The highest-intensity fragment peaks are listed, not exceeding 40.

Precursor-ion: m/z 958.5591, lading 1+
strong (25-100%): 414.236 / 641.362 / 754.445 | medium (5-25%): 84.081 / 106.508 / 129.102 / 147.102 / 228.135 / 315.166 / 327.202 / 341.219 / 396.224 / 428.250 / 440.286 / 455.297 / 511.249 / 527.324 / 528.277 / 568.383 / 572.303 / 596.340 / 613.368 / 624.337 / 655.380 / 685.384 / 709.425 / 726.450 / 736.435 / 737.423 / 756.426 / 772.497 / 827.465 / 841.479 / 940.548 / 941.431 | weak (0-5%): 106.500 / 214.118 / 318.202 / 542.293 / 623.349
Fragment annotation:
ion	m/z
y(3) +ISV	318.20
y(7)	772.50
b(3) +GEK	315.17
b(4) +V	414.24
b(5) +N	528.28
b(6) +I	641.36
b(7) +I	754.45
b(8) +S	841.48
y(5)-H2O	527.32
b(4)-H2O	396.22
b(5)-NH3	511.25
b(6)-H2O	623.35
b(6)-NH3	624.34
b(7)-H2O	736.44
b(7)-NH3	737.42
a(6)	613.37
a(7)	726.45
precursor-H2O	940.55
internal VN	214.12
internal NI	228.14
internal VNI	327.20
internal NII	341.22
internal NIIS	428.25
internal VNII	440.29
internal KVNI	455.30
Imm-K-NH3	84.08
Assignment: GEKVNIISV
Posterior probability: 0.99
Alternatives: nothing close
Backbone bonds with an ion: 7 of 8 | Species: Homo sapiens | Residues the ladder does not order: G1-E2

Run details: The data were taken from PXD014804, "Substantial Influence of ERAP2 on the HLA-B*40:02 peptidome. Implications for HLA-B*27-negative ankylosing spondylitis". organism=Homo sapiens. Sample conditions: strain: HMy2.C1R transfected with HLA-B*40:02; material: B lymphoblastoid cells; extract: HLA class I-bound peptides (W6/32 immunoaffinity, acid elution). A protease was not used on the sample before the peptides were measured. Acquisition details: instrument Q Exactive, fragmentation HCD.